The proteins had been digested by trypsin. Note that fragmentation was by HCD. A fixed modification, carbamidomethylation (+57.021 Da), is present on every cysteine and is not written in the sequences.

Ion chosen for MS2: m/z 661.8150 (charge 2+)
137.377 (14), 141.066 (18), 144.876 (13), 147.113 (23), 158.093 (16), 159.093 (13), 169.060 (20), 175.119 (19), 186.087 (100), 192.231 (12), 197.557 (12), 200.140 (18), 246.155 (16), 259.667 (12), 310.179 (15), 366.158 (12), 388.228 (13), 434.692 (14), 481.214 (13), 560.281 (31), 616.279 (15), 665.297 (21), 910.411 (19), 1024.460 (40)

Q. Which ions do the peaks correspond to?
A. 147.113 (y1 +K); 310.179 (y2 +Y); 910.411 (y7); 1024.460 (y8 +N); 186.087 (b2 +AN); 169.060 (b2-NH3); 158.093 (a2)

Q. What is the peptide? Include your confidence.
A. ANINDLNEEYK - 0.99

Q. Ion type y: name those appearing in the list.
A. y1, y2, y7 and y8.

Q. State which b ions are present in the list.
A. b2.